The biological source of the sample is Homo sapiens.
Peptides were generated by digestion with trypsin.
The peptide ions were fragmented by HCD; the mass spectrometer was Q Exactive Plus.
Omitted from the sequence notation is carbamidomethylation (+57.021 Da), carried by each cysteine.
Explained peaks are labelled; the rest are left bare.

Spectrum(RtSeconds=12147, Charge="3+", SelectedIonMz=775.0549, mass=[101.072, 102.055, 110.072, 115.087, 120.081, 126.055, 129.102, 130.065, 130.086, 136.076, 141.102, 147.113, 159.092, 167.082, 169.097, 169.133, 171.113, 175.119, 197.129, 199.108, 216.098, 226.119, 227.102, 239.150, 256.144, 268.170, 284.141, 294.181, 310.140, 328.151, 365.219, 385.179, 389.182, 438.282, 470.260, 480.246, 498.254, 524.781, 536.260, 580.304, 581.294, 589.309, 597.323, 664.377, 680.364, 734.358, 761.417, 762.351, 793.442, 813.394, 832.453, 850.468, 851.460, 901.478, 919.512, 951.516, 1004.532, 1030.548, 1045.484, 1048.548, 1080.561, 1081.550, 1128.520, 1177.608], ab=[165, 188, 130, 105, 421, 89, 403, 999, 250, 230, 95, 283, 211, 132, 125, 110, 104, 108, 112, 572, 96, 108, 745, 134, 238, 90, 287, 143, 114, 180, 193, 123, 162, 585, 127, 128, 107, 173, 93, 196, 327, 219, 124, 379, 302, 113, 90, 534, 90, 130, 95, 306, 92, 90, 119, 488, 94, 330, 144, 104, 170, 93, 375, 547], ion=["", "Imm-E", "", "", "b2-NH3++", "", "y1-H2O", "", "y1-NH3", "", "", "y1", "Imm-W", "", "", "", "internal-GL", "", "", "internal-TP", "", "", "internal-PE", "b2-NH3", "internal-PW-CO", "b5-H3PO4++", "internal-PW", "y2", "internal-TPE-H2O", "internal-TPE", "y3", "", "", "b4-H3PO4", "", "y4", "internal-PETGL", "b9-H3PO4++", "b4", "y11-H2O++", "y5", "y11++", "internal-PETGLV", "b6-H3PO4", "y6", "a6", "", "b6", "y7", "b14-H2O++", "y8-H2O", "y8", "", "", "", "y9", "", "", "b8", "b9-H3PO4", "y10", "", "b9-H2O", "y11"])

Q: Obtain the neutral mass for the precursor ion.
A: Multiplying (m/z − 1.00728) by 3 gives a neutral mass of 2322.143 Da.

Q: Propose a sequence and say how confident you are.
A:
  VRLS[+79.9663]PEPWTPETGLVTDAFK (prob. 0.99)

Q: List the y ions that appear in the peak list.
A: y1, y2, y3, y4, y5, y6, y7, y8, y9, y10 and y11.

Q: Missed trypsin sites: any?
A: The chain stayed uncut after R2, which makes 1.